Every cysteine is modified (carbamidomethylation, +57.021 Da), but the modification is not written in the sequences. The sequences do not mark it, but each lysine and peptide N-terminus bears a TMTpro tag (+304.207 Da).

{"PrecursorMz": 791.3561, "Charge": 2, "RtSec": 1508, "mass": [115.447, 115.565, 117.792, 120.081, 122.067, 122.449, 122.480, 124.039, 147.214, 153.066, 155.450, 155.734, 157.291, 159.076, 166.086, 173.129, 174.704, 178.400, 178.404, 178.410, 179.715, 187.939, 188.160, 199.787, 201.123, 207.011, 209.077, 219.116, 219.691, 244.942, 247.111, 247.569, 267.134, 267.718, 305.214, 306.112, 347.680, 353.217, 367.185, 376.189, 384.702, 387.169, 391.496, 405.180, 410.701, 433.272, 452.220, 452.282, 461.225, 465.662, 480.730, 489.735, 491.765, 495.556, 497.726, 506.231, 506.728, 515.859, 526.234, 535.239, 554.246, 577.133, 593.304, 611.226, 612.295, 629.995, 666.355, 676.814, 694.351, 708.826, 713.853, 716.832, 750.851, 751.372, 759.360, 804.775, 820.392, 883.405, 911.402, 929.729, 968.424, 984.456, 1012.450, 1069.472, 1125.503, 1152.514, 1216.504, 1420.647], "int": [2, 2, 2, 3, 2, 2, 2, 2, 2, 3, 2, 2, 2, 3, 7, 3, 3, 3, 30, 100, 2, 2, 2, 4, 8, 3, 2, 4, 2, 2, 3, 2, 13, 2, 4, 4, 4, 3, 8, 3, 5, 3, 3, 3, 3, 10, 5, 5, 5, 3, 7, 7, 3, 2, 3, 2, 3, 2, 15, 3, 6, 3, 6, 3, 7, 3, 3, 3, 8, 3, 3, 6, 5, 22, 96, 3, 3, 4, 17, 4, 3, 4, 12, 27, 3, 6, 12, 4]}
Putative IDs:
#1 QCTGCTGM[Oxidation]VTF: 99%
Modifications: oxidation on M8 | Formula: C58[13C]7H105N15[15N]2O22S3 | Theoretical neutral mass: 1580.6958 Da | Mass error: +1.2 ppm | Bonds covered: 10 of 10 | Cleavage: one end was not made by the enzyme | Order not shown by the fragments: none
Labelled peaks: imm(F) at 120.081, y1 at 166.086, y2 at 267.134, whole tag at 305.214, internal TGM[Oxidation] at 306.112, internal TGM[Oxidation]V at 405.180, b1 at 433.272, b2 at 593.304, a3 at 666.355, b3 at 694.351, b4 at 751.372, precursor-CH4SO++ at 759.360, a5 at 883.405, b5 at 911.402, a6 at 984.456, b6 at 1012.450, b7 at 1069.472, b8-CH4SO at 1152.514, b8 at 1216.504

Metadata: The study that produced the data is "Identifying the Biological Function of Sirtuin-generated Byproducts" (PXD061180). The sample analysed here came from Homo sapiens. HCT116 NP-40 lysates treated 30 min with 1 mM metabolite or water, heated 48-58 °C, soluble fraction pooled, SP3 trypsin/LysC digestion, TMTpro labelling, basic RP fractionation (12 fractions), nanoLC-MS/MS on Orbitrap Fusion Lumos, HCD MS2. Recorded for this sample: strain: HCT116; material: cell lysate; extract: soluble fraction after 48-58 °C heat gradient; multiplexed treatments: water control, O-acetyl-ADP-ribose, ADP-ribose, nicotinamide, NAD, AMP (1 mM each). Proteins were proteolysed with trypsin. MS/MS on Orbitrap Fusion Lumos, fragmentation by HCD.